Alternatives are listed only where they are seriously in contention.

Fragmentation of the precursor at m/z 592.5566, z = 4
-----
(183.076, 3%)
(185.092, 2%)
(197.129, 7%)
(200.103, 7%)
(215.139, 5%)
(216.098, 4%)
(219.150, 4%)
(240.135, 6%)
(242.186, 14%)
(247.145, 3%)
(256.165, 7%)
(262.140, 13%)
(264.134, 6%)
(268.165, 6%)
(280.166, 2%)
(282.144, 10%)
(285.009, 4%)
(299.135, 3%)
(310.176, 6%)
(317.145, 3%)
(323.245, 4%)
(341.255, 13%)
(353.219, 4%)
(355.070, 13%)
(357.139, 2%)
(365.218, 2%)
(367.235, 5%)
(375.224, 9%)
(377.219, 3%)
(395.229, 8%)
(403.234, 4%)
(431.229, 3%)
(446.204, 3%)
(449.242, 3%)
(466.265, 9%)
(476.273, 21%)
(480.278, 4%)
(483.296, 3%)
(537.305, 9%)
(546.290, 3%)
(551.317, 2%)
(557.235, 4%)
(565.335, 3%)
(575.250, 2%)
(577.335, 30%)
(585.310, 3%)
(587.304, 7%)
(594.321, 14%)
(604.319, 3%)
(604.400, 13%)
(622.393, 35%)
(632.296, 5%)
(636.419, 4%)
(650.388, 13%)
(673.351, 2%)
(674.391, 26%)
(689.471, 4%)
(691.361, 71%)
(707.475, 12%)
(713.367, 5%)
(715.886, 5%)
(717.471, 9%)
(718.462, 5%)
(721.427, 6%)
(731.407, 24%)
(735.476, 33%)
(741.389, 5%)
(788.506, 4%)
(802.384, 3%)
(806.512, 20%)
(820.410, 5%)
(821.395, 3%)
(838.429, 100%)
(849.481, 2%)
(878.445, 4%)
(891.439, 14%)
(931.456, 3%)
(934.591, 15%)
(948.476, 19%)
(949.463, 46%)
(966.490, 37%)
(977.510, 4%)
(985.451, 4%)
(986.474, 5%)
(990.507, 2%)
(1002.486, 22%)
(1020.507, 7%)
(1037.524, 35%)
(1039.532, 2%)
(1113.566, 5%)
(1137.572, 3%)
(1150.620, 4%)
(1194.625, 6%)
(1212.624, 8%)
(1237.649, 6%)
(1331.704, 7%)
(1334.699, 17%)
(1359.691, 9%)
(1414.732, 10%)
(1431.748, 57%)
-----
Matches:
- ELEKPGSDFKVFVC(+57.02)GPPGLYK 0.90
PTMs: carbamidomethylation on C14
Theoretical neutral mass: 2366.1981 Da
Precursor error: -0.3 ppm
Intensity explained: 14%
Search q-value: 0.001
Protein match: NADH-cytochrome b5 reductase 2 (MCR1, Q59M70)
Measured neutral mass: 2366.197 Da
Order not fixed by the main ion series: E1-V11, G18-L19, Y20-K21
Explained peaks: 215.139 a2, 310.176 y2, 480.278 y4, 577.335 y5, 674.391 y6, 731.407 y7, 891.439 y8, 985.451 b9-H2O, 990.507 y9, 1020.507 b19-H2O^2, 1113.566 b10-H2O, 1137.572 y10, 1212.624 b11-H2O, 1359.691 b12-H2O
Probably co-isolated: LKVPPSIAQFSQTLDK, 3+, precursor 591.34. Ions: 242.186 b2, 262.140 y2, 341.255 b3, 375.224 y3, 476.273 y4, 622.393 b6, 691.361 y6, 735.476 b7, 806.512 b8, 838.429 y7, 966.490 y8, 1037.524 y9, 1334.699 y12, 1431.748 y13

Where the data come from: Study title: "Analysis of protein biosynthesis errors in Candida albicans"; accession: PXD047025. Organism(s): Candida albicans. The sample: strain: T0; genotype: wild type; material: cells; medium: YPD; time: exponential phase (OD 1.0-1.5). The proteins were cleaved with trypsin. The spectra were recorded on Q Exactive.